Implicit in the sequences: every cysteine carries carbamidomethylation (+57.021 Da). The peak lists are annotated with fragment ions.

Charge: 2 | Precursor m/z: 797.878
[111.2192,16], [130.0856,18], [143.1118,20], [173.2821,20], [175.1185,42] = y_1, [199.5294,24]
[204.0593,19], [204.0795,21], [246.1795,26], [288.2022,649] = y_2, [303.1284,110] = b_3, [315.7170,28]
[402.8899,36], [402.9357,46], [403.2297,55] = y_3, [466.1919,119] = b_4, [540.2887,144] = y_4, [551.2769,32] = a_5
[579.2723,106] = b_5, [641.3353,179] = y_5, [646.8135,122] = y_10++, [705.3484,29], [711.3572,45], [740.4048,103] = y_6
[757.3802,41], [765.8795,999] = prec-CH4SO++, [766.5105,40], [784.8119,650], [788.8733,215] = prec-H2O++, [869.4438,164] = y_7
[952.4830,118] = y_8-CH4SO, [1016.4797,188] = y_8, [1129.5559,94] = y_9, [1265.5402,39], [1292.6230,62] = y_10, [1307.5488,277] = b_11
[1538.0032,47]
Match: SSQYLM(+15.99)EVTHDLR 0.99
Modifications: oxidation on M6; Elemental formula: C67H107N19O24S; Explained intensity: 76%; Protein's organism: Homo sapiens

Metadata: The analysed material came from Homo sapiens. Dissociation method: HCD.